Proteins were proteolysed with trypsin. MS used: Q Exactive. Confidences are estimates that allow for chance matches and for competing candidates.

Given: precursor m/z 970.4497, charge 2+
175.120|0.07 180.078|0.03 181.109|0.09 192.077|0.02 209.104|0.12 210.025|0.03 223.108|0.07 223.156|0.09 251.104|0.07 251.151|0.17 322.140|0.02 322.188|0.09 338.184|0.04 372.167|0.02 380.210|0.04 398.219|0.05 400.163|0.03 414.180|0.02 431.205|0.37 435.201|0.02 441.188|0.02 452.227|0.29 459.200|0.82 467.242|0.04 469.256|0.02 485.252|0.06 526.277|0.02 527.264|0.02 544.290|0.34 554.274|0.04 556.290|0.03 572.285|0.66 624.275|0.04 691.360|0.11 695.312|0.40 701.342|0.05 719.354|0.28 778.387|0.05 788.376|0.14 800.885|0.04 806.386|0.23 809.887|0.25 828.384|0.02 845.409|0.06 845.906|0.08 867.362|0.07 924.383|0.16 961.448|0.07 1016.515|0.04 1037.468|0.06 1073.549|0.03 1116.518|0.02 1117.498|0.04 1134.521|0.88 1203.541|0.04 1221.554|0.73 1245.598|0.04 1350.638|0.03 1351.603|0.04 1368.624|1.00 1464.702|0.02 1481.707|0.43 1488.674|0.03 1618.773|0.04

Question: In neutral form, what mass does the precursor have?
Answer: In daltons, 1938.885, from (m/z − 1.00728) × 2.

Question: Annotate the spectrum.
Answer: 175.120 y(1)+ +R | 338.184 y(2)+ +Y | 452.227 y(3)+ +N | 624.275 y(5)+ +GD | 695.312 y(6)+ +A | 867.362 y(8)+ +GD | 924.383 y(9)+ +G | 1037.468 y(10)+ +L | 1134.521 y(11)+ +P | 1221.554 y(12)+ +S | 1368.624 y(13)+ +F | 1481.707 y(14)+ +L | 1618.773 y(15)+ +H | 809.887 y(15)++ | 845.409 y(16)++ +A | 251.104 b(2)+ +SY | 322.140 b(3)+ +A | 459.200 b(4)+ +H | 572.285 b(5)+ +L | 719.354 b(6)+ +F | 806.386 b(7)+ +S | 1016.515 b(9)+ +PL | 1073.549 b(10)+ +G | 1245.598 b(12)+ +GD | 1488.674 b(15)+ +AGD | 435.201 y(3)-NH3+ | 1116.518 y(11)-H2O+ | 1117.498 y(11)-NH3+ | 1203.541 y(12)-H2O+ | 1351.603 y(13)-NH3+ | 800.885 y(15)-H2O++ | 441.188 b(4)-H2O+ | 554.274 b(5)-H2O+ | 701.342 b(6)-H2O+ | 788.376 b(7)-H2O+ | 223.108 a(2)+ | 431.205 a(4)+ | 544.290 a(5)+ | 691.360 a(6)+ | 778.387 a(7)+ | 961.448 precursor-H2O++ | 181.109 int. AH-CO | 209.104 int. AH | 223.156 int. HL-CO | 251.151 int. HL | 322.188 int. AHL | 372.167 int. YAH | 398.219 int. HLF | 469.256 int. AHLF | 485.252 int. YAHL | 845.906 y(16)++ iso1

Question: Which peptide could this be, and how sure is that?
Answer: SYAHLFSPLGGDAGDNYR
Estimated probability: 99%

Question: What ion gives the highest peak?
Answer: m/z: 1368.624 | Ion: y(13)+ | Description: the last 13 residues (FSPLGGDAGDNYR), charge 1+

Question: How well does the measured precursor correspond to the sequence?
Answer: Calculated m/z 970.4503 implies an error of -0.6 ppm.